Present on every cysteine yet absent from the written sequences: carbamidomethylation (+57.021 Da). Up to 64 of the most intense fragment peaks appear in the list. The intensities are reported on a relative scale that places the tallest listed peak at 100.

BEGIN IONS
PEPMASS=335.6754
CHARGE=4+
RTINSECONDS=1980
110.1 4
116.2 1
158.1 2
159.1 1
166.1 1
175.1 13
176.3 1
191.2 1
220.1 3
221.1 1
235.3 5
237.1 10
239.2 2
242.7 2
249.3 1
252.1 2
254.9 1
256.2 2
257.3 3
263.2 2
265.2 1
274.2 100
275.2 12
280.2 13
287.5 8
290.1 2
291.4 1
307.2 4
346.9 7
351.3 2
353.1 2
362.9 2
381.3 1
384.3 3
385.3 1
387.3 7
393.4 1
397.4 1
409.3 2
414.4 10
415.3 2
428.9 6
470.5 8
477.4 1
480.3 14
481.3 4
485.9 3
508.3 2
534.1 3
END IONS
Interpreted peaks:
- y1 +R, 175.1
- y2 +V, 274.2
- y3 +I, 387.3
- y4^2+ +P, 242.7
- y11^3+, 414.4
- b2 +VH, 237.1
- b3 +N, 351.3
- b8^2+, 428.9
- y1-17, 158.1
- Imm-H, 110.1
Assignment: VHNEGLPAPIVR and a calcium ion in place of two protons (+37.947 Da), position not fixed by the fragments (prob. 90%)

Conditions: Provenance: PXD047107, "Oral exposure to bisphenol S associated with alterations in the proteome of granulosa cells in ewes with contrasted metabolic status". The sample originates from Ovis aries. The study examines how chronic oral bisphenol S exposure (0 or 50 µg/kg/day) affects the granulosa cell proteome of ewes on restricted or well-fed diets, in a 2x2 design with 4 pooled biological replicates per group. Digested with trypsin. Source instrument: LTQ Orbitrap Velos. MS2 resolution: low (0.5 m/z tolerance).